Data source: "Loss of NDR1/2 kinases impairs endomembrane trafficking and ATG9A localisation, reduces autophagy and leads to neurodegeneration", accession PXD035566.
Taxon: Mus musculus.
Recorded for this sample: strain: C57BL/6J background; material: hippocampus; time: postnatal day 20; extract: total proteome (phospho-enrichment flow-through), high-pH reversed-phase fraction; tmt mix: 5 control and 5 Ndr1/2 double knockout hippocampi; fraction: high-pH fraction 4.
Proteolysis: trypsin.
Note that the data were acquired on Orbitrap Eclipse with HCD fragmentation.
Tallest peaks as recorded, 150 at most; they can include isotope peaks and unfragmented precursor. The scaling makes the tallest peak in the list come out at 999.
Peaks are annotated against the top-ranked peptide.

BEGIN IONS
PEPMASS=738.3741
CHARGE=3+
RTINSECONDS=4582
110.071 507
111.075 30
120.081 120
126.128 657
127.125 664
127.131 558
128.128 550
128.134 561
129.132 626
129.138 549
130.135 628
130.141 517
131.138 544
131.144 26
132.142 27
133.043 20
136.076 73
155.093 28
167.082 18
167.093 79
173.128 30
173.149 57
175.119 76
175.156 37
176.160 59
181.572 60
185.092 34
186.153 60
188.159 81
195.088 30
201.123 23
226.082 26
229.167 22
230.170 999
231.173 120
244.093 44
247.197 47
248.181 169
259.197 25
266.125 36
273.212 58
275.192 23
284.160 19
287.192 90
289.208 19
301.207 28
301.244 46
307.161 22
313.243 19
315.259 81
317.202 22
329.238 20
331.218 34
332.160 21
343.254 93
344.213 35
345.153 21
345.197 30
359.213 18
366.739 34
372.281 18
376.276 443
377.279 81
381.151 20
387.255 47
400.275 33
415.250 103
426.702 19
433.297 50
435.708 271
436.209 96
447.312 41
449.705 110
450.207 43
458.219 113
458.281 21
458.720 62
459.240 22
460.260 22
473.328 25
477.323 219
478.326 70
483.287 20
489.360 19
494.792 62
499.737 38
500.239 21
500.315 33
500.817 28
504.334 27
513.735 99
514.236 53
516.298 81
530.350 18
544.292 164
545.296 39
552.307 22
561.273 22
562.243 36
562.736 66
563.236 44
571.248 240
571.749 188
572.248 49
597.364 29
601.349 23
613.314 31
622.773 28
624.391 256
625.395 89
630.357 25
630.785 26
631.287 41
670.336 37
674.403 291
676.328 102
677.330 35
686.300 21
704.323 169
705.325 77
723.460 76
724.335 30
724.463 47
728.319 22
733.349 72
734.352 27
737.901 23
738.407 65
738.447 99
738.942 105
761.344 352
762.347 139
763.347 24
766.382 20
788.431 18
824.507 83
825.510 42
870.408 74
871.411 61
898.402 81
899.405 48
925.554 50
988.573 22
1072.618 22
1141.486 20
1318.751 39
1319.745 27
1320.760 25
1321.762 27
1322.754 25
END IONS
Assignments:
110.071,imm. H
111.075,imm. H 13C
120.081,imm. F
126.128,tag reporter
127.125,tag reporter
127.131,tag reporter
128.128,tag reporter
128.134,tag reporter
129.132,tag reporter
129.138,tag reporter
130.135,tag reporter
130.141,tag reporter
131.138,tag reporter
131.144,tag reporter
132.142,tag reporter 13C
133.043,imm. C(cam)
167.093,int. GH-CO
173.128,int. TV-CO
195.088,int. GH
201.123,int. TV
230.170,tag ion
231.173,tag ion 13C
244.093,int. QD
259.197,a1
266.125,int. HQ
287.192,b1
376.276,y1
377.279,y1 13C
381.151,int. HQD
387.255,a2
415.250,b2
449.705,b6++
450.207,b6++ 13C
477.323,y2
478.326,y2 13C
513.735,b7++
514.236,b7++ 13C
516.298,a3
544.292,b3
545.296,b3 13C
562.243,b8-H2O++
562.736,b8-NH3++
563.236,b8-NH3++ 13C
571.248,b8++
571.749,b8++ 13C
572.248,b8++ 13C2
624.391,y3
625.395,y3 13C
676.328,a4
677.330,a4 13C
704.323,b4
705.325,b4 13C
723.460,y4
724.463,y4 13C
733.349,a5
734.352,a5 13C
761.344,b5
762.347,b5 13C
763.347,b5 13C2
824.507,y5
825.510,y5 13C
870.408,a6
871.411,a6 13C
898.402,b6
899.405,b6 13C
925.554,y6
1072.618,y7
1141.486,b8
Best hit: [TMT6plex]-GQEC[Carbamidomethyl]GHQDFTTVFTK[TMT6plex]
How sure: near certain, 99%
Monoisotopic mass: 2212.0988 Da | Mass error: +0.7 ppm | Intensity explained: 77% | Bonds covered: 14 of 14 | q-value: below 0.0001 | Residues the ladder does not order: none